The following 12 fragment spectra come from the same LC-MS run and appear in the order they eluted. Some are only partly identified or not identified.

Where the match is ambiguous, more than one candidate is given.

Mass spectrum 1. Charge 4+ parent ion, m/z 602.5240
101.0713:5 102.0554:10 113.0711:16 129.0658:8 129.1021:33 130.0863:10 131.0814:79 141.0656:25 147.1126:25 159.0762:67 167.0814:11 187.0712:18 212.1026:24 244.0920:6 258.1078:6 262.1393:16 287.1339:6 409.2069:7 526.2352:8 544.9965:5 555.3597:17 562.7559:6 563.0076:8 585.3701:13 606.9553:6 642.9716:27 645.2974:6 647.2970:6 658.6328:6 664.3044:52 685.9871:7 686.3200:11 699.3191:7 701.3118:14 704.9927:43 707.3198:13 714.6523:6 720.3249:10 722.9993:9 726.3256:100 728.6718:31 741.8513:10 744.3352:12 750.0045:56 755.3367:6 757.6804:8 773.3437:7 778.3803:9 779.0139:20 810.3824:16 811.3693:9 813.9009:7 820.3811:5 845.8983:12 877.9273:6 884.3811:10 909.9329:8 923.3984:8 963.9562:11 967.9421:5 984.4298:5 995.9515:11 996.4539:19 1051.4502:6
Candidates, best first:
1. ASAGEGDQAHREQGKEQAM[Oxidation]FDK picked at isotope +1 (0.99)
Formula: C97H152N32O38S
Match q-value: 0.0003
Observed mass: 2406.067 Da (M+1 peak)
Assigned peaks: 147.1126 [y1] | 262.1393 [y2] | 409.2069 [y3] | 755.3367 [y6] | 884.3811 [y7] | 741.8513 [y12(2+)] | 810.3824 [y13(2+)] | 845.8983 [y14(2+)] | 909.9329 [y15(2+)] | 606.9553 [y15(3+)] | 645.2974 [y16(3+)] | 995.9515 [y17(2+)] | 664.3044 [y17(3+)] | 707.3198 [y18(3+)] | 726.3256 [y19(3+)] | 544.9965 [y19(4+)] | 750.0045 [y20(3+)] | 562.7559 [y20(4+)] | 779.0139 [y21(3+)] | 159.0762 [b2] | 287.1339 [b4] | 129.1021 [y1-18] | 130.0863 [y1-17] | 820.3811 [y7-64] | 778.3803 [y13-64(2+)] | 813.9009 [y14-64(2+)] | 877.9273 [y15-64(2+)] | 963.9562 [y17-64(2+)] | 141.0656 [b2-18] | 212.1026 [b3-18] | 131.0814 [a2] | 129.0658 [internal-AG] | 187.0712 [internal-GE] | 244.0920 [internal-DQ] | 258.1078 [internal-EQ] | 101.0713 [imm(Q)] | 102.0554 [imm(E)] | 563.0076 [y20(4+)+i] | 996.4539 [y17(2+)+i]

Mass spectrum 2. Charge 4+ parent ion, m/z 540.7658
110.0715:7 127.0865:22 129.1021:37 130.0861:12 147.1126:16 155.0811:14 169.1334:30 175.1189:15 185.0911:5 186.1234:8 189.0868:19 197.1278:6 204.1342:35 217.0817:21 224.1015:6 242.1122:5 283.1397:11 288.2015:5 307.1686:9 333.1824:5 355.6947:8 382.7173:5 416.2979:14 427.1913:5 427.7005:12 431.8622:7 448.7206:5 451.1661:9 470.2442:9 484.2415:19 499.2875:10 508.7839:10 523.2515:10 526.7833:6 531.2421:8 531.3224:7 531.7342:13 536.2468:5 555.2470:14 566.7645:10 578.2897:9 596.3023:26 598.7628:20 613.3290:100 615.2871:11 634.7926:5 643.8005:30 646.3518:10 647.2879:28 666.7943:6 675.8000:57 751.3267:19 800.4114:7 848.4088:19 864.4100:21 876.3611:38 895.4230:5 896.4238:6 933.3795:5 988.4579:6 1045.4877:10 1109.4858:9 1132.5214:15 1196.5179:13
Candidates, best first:
1. KTTPANPVGPSGGM[Oxidation]SDDDKIR picked at isotope +1 (0.99)
Formula: C88H147N27O34S
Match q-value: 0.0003
Observed mass: 2159.034 Da (M+1 peak)
Assigned peaks: 175.1189 [y1] | 288.2015 [y2] | 416.2979 [y3] | 531.3224 [y4] | 646.3518 [y5] | 848.4088 [y7] | 1109.4858 [y10] | 555.2470 [y10(2+)] | 1196.5179 [y11] | 598.7628 [y11(2+)] | 647.2879 [y12(2+)] | 431.8622 [y12(3+)] | 675.8000 [y13(2+)] | 499.2875 [b5] | 613.3290 [b6] | 307.1686 [b6(2+)] | 355.6947 [b7(2+)] | 1045.4877 [y10-64] | 523.2515 [y10-64(2+)] | 1132.5214 [y11-64] | 566.7645 [y11-64(2+)] | 615.2871 [y12-64(2+)] | 643.8005 [y13-64(2+)] | 666.7943 [y13-18(2+)] | 596.3023 [b6-17] | 224.1015 [internal-GPS-18] | 242.1122 [internal-GPS] | 283.1397 [internal-PAN]

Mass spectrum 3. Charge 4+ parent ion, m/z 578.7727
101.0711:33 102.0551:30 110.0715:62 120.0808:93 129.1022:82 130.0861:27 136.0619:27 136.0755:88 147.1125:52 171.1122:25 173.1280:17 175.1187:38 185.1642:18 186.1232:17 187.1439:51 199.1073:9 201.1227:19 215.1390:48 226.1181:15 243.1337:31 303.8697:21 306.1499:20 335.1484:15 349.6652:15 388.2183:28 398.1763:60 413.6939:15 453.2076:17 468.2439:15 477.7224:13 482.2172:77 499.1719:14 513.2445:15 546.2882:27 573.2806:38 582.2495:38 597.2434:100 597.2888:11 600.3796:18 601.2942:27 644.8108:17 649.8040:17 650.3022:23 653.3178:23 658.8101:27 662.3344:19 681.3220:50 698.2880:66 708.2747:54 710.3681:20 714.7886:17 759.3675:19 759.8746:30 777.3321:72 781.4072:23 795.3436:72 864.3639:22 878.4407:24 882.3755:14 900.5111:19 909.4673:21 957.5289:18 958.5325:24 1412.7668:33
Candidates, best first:
1. SDLHEVKQEYSISPTDFC[Carbamidomethyl]R picked at isotope +1 (0.99)
Formula: C99H151N27O35S
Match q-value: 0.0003
Observed mass: 2311.062 Da (M+1 peak)
Assigned peaks: 175.1187 [y1] | 335.1484 [y2] | 482.2172 [y3] | 597.2434 [y4] | 698.2880 [y5] | 795.3436 [y6] | 398.1763 [y6(2+)] | 882.3755 [y7] | 453.2076 [b4] | 582.2495 [b5] | 681.3220 [b6] | 658.8101 [b11(2+)] | 777.3321 [y6-18] | 864.3639 [y7-18] | 649.8040 [b11-18(2+)] | 171.1122 [internal-PT-28] | 173.1280 [internal-SI-28] | 199.1073 [internal-PT] | 201.1227 [internal-SI] | 101.0711 [imm(Q)] | 102.0551 [imm(E)] | 110.0715 [imm(H)] | 120.0808 [imm(F)] | 136.0755 [imm(Y)] | 650.3022 [b11-18(2+)+i]

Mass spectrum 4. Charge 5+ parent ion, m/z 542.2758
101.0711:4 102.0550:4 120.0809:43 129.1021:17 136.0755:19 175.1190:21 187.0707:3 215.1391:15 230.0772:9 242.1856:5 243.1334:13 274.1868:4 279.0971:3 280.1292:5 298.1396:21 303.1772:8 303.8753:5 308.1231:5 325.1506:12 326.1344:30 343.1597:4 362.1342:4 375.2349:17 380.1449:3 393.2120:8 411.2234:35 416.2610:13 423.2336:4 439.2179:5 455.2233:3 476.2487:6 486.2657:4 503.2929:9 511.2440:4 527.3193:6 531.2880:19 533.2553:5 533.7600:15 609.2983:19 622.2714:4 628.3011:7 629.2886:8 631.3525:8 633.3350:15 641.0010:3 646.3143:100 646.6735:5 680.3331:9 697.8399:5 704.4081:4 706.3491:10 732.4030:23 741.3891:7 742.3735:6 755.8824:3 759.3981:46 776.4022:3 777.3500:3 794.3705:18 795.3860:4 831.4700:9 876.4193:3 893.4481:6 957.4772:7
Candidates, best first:
1. IEYDTFGELKVPNDKYYGAQTVR picked at isotope +1 (0.99)
Formula: C123H184N30O39
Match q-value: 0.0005
Observed mass: 2706.343 Da (M+1 peak)
Assigned peaks: 175.1190 [y1] | 274.1868 [y2] | 375.2349 [y3] | 503.2929 [y4] | 631.3525 [y6] | 957.4772 [y8] | 706.3491 [y12(2+)] | 755.8824 [y13(2+)] | 646.6735 [y17(3+)] | 243.1334 [b2] | 622.2714 [b5] | 486.2657 [y4-17] | 776.4022 [y7-18] | 697.8399 [y12-17(2+)] | 215.1391 [a2] | 362.1342 [internal-YDT-18] | 380.1449 [internal-YDT] | 455.2233 [internal-PNDK] | 101.0711 [imm(Q)] | 102.0550 [imm(E)] | 120.0809 [imm(F)] | 136.0755 [imm(Y)]

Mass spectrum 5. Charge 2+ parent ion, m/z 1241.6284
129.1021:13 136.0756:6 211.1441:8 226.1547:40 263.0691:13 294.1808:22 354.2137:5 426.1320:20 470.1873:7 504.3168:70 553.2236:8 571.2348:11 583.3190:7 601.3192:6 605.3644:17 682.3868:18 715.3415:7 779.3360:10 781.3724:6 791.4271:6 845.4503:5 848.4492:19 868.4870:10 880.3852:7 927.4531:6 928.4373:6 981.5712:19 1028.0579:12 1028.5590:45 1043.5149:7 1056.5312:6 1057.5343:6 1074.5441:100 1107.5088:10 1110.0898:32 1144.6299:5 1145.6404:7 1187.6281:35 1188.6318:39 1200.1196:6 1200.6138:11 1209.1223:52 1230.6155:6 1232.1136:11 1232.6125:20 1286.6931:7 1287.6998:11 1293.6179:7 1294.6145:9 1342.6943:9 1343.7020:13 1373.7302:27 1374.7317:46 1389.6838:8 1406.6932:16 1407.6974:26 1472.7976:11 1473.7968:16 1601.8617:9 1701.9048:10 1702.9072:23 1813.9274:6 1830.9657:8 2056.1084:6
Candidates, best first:
1. M[Oxidation]DYPKQTQVSVLPEGGETPLFK picked at isotope +2 (0.99)
Formula: C111H174N26O36S
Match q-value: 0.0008
Observed mass: 2481.242 Da (M+2 peak)
Assigned peaks: 294.1808 [y2] | 504.3168 [y4] | 605.3644 [y5] | 791.4271 [y7] | 848.4492 [y8] | 1074.5441 [y10] | 1187.6281 [y11] | 1286.6931 [y12] | 1373.7302 [y13] | 1472.7976 [y14] | 1701.9048 [y16] | 1028.0579 [y19(2+)] | 263.0691 [b2] | 426.1320 [b3] | 779.3360 [b6] | 880.3852 [b7] | 1107.5088 [b9] | 1293.6179 [b11] | 1406.6932 [b12] | 129.1021 [y1-18] | 1056.5312 [y10-18] | 715.3415 [b6-64] | 1043.5149 [b9-64] | 1342.6943 [b12-64] | 1232.1136 [p-17(2+)] | 211.1441 [internal-LP] | 226.1547 [internal-PK] | 354.2137 [internal-PKQ] | 470.1873 [internal-PEGGE] | 571.2348 [internal-PEGGET] | 583.3190 [internal-PKQTQ] | 682.3868 [internal-PKQTQV] | 136.0756 [imm(Y)] | 1028.5590 [y19(2+)+i] | 1057.5343 [y10-18+i] | 1188.6318 [y11+i] | 1232.6125 [p-17(2+)+i] | 1287.6998 [y12+i] | 1294.6145 [b11+i] | 1343.7020 [b12-64+i] | 1374.7317 [y13+i] | 1407.6974 [b12+i] | 1473.7968 [y14+i] | 1702.9072 [y16+i]

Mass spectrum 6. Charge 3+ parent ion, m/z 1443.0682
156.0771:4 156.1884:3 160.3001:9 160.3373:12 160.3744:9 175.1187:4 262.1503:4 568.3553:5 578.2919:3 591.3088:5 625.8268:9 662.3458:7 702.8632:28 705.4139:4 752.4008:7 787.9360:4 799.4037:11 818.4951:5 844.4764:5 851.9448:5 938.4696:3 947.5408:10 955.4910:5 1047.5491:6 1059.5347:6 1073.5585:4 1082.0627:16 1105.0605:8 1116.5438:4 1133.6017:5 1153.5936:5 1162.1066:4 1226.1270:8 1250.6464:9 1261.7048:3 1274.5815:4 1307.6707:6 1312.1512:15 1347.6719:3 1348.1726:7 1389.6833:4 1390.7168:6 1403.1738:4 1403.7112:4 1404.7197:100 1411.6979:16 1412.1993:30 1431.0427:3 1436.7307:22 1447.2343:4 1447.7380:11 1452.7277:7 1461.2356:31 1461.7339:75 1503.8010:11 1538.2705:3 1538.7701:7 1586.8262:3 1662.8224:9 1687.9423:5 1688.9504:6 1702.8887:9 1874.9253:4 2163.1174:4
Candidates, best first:
1. RLQAVHLEGEKEIAIYQDDLEGDAQVPGPPTGVHASEISR picked at isotope +2 (0.99)
Formula: C187H298N54O64
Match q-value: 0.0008
Observed mass: 4326.183 Da (M+2 peak)
Assigned peaks: 175.1187 [y1] | 262.1503 [y2] | 591.3088 [y5] | 662.3458 [y6] | 799.4037 [y7] | 955.4910 [y9] | 1153.5936 [y11] | 1250.6464 [y12] | 625.8268 [y12(2+)] | 1307.6707 [y13] | 1404.7197 [y14] | 702.8632 [y14(2+)] | 752.4008 [y15(2+)] | 1702.8887 [y17] | 851.9448 [y17(2+)] | 1874.9253 [y19] | 1116.5438 [y22(2+)] | 568.3553 [b5] | 705.4139 [b6] | 818.4951 [b7] | 947.5408 [b8] | 1133.6017 [b10] | 1261.7048 [b11] | 787.9360 [b14(2+)] | 1687.9423 [b15] | 844.4764 [b15(2+)] | 1047.5491 [b18(2+)] | 1105.0605 [b19(2+)] | 1226.1270 [b21(2+)] | 1312.1512 [b23(2+)] | 1347.6719 [b24(2+)] | 1411.6979 [b25(2+)] | 1461.2356 [b26(2+)] | 1538.2705 [b28(2+)] | 938.4696 [y9-17] | 1403.1738 [b25-17(2+)] | 1452.7277 [b26-17(2+)] | 1436.7307 [p-17(3+)] | 1348.1726 [b24(2+)+i] | 1412.1993 [b25(2+)+i] | 1461.7339 [b26(2+)+i] | 1538.7701 [b28(2+)+i] | 1688.9504 [b15+i]

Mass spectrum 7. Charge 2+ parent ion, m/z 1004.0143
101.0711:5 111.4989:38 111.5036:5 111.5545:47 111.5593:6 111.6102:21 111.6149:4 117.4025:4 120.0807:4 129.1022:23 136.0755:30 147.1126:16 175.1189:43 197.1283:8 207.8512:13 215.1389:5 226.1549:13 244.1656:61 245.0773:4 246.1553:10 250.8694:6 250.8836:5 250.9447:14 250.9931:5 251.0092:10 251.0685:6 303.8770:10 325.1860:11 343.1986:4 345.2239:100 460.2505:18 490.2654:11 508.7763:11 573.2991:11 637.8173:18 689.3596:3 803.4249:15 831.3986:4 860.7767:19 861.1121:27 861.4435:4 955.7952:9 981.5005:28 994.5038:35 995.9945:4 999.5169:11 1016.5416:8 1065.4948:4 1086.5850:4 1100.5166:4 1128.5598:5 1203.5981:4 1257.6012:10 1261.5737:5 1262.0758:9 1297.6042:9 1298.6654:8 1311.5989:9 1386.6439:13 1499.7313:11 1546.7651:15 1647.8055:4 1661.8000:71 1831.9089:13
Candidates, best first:
1. LTQFLEEEGRTLEDVAR picked at isotope +1 (0.99)
Formula: C86H140N24O31
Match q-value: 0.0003
Observed mass: 2006.014 Da (M+1 peak)
Assigned peaks: 175.1189 [y1] | 246.1553 [y2] | 345.2239 [y3] | 460.2505 [y4] | 803.4249 [y7] | 1016.5416 [y9] | 508.7763 [y9(2+)] | 573.2991 [y10(2+)] | 637.8173 [y11(2+)] | 215.1389 [b2] | 343.1986 [b3] | 490.2654 [b4] | 1203.5981 [b10] | 1546.7651 [b13] | 1661.8000 [b14] | 831.3986 [b14(2+)] | 1831.9089 [b16] | 999.5169 [y9-17] | 1128.5598 [y10-17] | 1257.6012 [y11-17] | 1386.6439 [y12-17] | 1499.7313 [y13-17] | 197.1283 [b2-18] | 325.1860 [b3-18] | 994.5038 [p-18(2+)] | 245.0773 [internal-ED] | 101.0711 [imm(Q)] | 120.0807 [imm(F)]

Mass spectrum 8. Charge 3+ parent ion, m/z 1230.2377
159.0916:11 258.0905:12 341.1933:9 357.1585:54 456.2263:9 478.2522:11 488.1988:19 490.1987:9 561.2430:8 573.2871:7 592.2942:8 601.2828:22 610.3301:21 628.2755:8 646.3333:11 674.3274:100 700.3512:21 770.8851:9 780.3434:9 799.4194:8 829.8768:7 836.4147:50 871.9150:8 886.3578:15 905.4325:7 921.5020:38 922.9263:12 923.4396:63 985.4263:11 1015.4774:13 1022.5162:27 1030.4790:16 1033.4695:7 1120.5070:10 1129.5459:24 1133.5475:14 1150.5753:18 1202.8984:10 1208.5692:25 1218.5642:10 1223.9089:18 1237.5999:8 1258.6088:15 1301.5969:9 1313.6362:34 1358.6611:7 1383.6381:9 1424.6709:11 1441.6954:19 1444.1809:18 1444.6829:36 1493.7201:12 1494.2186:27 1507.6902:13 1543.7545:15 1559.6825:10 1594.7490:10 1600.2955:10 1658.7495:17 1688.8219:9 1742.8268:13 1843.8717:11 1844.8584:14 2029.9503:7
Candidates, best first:
1. GRM[Oxidation]EAIPC[Carbamidomethyl]VVGDEEVWTSDVQYQVSPFNHGHK picked at isotope +1 (0.99)
Formula: C160H239N45O52S2
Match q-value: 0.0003
Observed mass: 3687.691 Da (M+1 peak)
Assigned peaks: 341.1933 [y3] | 478.2522 [y4] | 592.2942 [y5] | 836.4147 [y7] | 923.4396 [y8] | 1022.5162 [y9] | 1150.5753 [y10] | 1313.6362 [y11] | 1441.6954 [y12] | 770.8851 [y13(2+)] | 1742.8268 [y15] | 871.9150 [y15(2+)] | 1843.8717 [y16] | 2029.9503 [y17] | 1015.4774 [y17(2+)] | 1507.6902 [y26(2+)] | 561.2430 [b5] | 674.3274 [b6] | 1030.4790 [b9] | 1129.5459 [b10] | 1301.5969 [b12] | 1559.6825 [b14] | 780.3434 [b14(2+)] | 1658.7495 [b15] | 829.8768 [b15(2+)] | 922.9263 [b16(2+)] | 905.4325 [y8-18] | 1133.5475 [y10-17] | 1424.6709 [y12-17] | 610.3301 [b6-64] | 1237.5999 [b12-64] | 1594.7490 [b15-64] | 646.3333 [a6] | 1208.5692 [p-64(3+)] | 1223.9089 [p-18(3+)] | 258.0905 [internal-PC[Carbamidomethyl]] | 357.1585 [internal-PC[Carbamidomethyl]V] | 456.2263 [internal-PC[Carbamidomethyl]VV] | 628.2755 [internal-PC[Carbamidomethyl]VVGD] | 159.0916 [imm(W)]

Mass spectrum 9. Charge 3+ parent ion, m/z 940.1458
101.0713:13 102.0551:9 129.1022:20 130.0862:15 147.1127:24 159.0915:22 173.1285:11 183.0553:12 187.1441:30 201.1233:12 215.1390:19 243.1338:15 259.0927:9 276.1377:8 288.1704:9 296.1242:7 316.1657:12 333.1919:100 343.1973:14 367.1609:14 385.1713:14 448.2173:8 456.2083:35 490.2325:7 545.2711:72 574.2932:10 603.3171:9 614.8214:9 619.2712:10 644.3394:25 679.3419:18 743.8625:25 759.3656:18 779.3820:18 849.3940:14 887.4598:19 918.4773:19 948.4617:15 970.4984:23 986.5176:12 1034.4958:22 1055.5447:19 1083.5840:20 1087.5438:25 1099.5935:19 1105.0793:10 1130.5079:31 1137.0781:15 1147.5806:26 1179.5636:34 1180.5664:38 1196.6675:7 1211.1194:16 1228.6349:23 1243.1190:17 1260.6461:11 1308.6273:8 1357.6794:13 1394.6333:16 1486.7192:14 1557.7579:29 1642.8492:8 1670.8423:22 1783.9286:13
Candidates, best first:
1. TLQMLRENLEEEAIIM[Oxidation]KDVPDWK picked at isotope +1 (0.99)
Formula: C123H201N31O40S2
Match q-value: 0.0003
Observed mass: 2817.416 Da (M+1 peak)
Assigned peaks: 147.1127 [y1] | 333.1919 [y2] | 448.2173 [y3] | 545.2711 [y4] | 644.3394 [y5] | 759.3656 [y6] | 887.4598 [y7] | 1034.4958 [y8] | 1147.5806 [y9] | 574.2932 [y9(2+)] | 215.1390 [b2] | 343.1973 [b3] | 1099.5935 [b9] | 1228.6349 [b10] | 614.8214 [b10(2+)] | 1357.6794 [b11] | 679.3419 [b11(2+)] | 1486.7192 [b12] | 743.8625 [b12(2+)] | 1557.7579 [b13] | 779.3820 [b13(2+)] | 1670.8423 [b14] | 1783.9286 [b15] | 1087.5438 [b18(2+)] | 1137.0781 [b19(2+)] | 1243.1190 [b21(2+)] | 129.1022 [y1-18] | 130.0862 [y1-17] | 316.1657 [y2-17] | 970.4984 [y8-64] | 1083.5840 [y9-64] | 1196.6675 [y10-64] | 187.1441 [a2] | 1642.8492 [a14] | 918.4773 [p-64(3+)] | 243.1338 [internal-LE] | 259.0927 [internal-EE] | 276.1377 [internal-M[Oxidation]K] | 490.2325 [internal-M[Oxidation]KDV] | 101.0713 [imm(Q)] | 102.0551 [imm(E)] | 159.0915 [imm(W)]

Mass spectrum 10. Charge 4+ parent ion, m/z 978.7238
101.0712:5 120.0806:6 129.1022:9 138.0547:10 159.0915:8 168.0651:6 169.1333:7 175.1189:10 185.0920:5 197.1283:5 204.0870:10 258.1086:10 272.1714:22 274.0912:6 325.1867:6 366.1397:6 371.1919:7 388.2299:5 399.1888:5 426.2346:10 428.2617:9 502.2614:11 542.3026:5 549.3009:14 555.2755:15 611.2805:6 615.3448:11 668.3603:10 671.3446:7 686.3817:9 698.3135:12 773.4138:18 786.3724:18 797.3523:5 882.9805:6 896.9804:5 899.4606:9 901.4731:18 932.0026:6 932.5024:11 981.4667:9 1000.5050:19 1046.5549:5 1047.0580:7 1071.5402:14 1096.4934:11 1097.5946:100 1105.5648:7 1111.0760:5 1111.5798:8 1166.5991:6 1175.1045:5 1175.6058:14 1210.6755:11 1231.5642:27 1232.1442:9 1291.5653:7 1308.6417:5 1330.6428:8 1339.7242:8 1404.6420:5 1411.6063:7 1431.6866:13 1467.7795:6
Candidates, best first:
1. DYKGFSPSVDWETVDFDSAPSIQELPVQSAITEPR picked at isotope +1 (0.99)
Formula: C175H260N42O60
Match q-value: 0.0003
Observed mass: 3910.866 Da (M+1 peak)
Assigned peaks: 175.1189 [y1] | 272.1714 [y2] | 502.2614 [y4] | 615.3448 [y5] | 686.3817 [y6] | 773.4138 [y7] | 901.4731 [y8] | 1097.5946 [y10] | 549.3009 [y10(2+)] | 1210.6755 [y11] | 1339.7242 [y12] | 1467.7795 [y13] | 882.9805 [y16(2+)] | 611.2805 [b5] | 698.3135 [b6] | 981.4667 [b9] | 1096.4934 [b10] | 1411.6063 [b12] | 169.1333 [internal-PV-28] | 185.0920 [internal-SP] | 197.1283 [internal-PV] | 258.1086 [internal-QE] | 325.1867 [internal-PVQ] | 371.1919 [internal-IQE] | 399.1888 [internal-PSVD] | 426.2346 [internal-PSIQ] | 555.2755 [internal-PSIQE] | 668.3603 [internal-PSIQEL] | 101.0712 [imm(Q)] | 120.0806 [imm(F)] | 159.0915 [imm(W)]

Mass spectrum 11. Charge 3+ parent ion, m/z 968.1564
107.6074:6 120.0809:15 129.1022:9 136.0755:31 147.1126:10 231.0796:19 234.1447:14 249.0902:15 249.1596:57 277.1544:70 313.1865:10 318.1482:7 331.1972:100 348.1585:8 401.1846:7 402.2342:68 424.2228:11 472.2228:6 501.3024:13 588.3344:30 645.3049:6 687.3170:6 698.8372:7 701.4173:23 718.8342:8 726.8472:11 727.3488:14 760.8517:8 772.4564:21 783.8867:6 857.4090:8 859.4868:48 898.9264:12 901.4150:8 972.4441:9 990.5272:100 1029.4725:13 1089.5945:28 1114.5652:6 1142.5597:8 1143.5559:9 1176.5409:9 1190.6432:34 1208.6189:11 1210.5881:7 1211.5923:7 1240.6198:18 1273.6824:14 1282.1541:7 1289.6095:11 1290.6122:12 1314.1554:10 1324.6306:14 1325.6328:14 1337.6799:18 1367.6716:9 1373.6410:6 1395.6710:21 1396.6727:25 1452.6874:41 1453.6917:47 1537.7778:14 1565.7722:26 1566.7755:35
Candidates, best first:
1. IYFPIRDSW[Dioxidation]NAGIM[Oxidation]TVMSALSVAPSK (0.80)
Observed mass: 2901.447 Da
Assigned peaks: 147.1126 [y1] | 234.1447 [y2] | 331.1972 [y3] | 402.2342 [y4] | 501.3024 [y5] | 588.3344 [y6] | 701.4173 [y7] | 772.4564 [y8] | 859.4868 [y9] | 990.5272 [y10] | 1089.5945 [y11] | 1190.6432 [y12] | 1337.6799 [y13] | 277.1544 [b2] | 424.2228 [b3] | 1210.5881 [b9] | 1324.6306 [b10] | 1395.6710 [b11] | 1452.6874 [b12] | 726.8472 [b12(2+)] | 1565.7722 [b13] | 129.1022 [y1-18] | 313.1865 [y3-18] | 1273.6824 [y13-64] | 898.9264 [b15-17(2+)] | 249.1596 [a2] | 1367.6716 [a11] | 1537.7778 [a13] | 231.0796 [internal-M[Oxidation]T-18] | 249.0902 [internal-M[Oxidation]T] | 318.1482 [internal-GIM[Oxidation]] | 348.1585 [internal-M[Oxidation]TV] | 120.0809 [imm(F)] | 136.0755 [imm(Y)] | 727.3488 [b12(2+)+i] | 1211.5923 [b9+i] | 1325.6328 [b10+i] | 1396.6727 [b11+i] | 1453.6917 [b12+i] | 1566.7755 [b13+i]

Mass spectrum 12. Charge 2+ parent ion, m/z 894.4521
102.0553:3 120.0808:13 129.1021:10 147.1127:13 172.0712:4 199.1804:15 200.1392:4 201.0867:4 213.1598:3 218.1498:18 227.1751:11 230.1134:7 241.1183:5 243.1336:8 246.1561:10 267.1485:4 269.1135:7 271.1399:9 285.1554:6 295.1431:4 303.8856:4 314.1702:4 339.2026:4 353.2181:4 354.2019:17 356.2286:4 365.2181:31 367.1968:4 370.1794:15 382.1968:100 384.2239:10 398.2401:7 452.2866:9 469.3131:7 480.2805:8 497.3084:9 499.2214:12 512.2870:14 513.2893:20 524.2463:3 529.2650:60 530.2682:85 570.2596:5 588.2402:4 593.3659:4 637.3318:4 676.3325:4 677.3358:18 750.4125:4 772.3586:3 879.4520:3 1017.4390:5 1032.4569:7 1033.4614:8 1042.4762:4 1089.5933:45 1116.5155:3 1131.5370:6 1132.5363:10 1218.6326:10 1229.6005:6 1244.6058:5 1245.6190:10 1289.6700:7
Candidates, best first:
1. C[Pyro-carbamidomethyl]IIEAEPLEIIYDAR (0.70)
Observed mass: 1786.890 Da
Assigned peaks: 246.1561 [y2] | 524.2463 [y4] | 637.3318 [y5] | 750.4125 [y6] | 879.4520 [y7] | 1089.5933 [y9] | 1218.6326 [y10] | 1289.6700 [y11] | 370.1794 [b3] | 499.2214 [b4] | 570.2596 [b5] | 102.0553 [imm(E)]

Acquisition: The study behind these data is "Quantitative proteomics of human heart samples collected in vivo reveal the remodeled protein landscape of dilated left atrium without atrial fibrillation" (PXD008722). Sample from Homo sapiens. Proteins were cut into peptides with trypsin. Instrument used: Q Exactive. Fragmentation used: HCD.